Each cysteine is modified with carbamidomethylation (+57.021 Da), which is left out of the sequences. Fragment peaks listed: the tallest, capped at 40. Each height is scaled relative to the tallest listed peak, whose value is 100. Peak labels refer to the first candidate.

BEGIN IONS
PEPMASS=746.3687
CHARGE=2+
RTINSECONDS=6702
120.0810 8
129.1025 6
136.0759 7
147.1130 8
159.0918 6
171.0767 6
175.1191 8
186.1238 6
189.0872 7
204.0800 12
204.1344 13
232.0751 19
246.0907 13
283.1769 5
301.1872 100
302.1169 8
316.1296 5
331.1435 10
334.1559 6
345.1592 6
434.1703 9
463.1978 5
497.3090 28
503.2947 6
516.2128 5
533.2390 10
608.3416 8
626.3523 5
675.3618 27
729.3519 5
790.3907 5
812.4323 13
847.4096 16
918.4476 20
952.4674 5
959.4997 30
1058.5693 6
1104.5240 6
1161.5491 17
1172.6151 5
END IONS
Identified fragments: 147.1130 = y1, 204.1344 = y2, 301.1872 = y3, 497.3090 = y5, 626.3523 = y6, 812.4323 = y7, 959.4997 = y8, 1058.5693 = y9, 1172.6151 = y10, 189.0872 = b2, 434.1703 = b4, 533.2390 = b5, 129.1025 = y1-H2O, 186.1238 = y2-H2O, 283.1769 = y3-H2O, 608.3416 = y6-H2O, 171.0767 = b2-H2O, 302.1169 = b3-H2O, 516.2128 = b5-NH3, 246.0907 = internal MN, 316.1296 = internal WE, 334.1559 = internal FW, 345.1592 = internal MNV, 463.1978 = internal FWE, 120.0810 = immonium F, 159.0918 = immonium W
Top candidate: STMNVFWEPVPGK
Confidence: firm
Modified residues: none
Elemental formula: C69H102N16O19S
Monoisotopic mass: 1490.7228 Da
Error: +0.0 ppm
Species: Homo sapiens
Precursor neutral mass: 1490.723 Da
Peptide ends: one end was not made by the enzyme
Order taken from the database: S1-T2, P9-V10

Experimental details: The sample was taken from Homo sapiens. Conditions of this sample: material: intervertebral disc; extract: 4M guanidine hydrochloride extract, tryptic peptides; fraction: high pH reversed-phase fraction 2. enzyme=trypsin. Spectra were acquired by HCD fragmentation; the instrument was Orbitrap Fusion Lumos.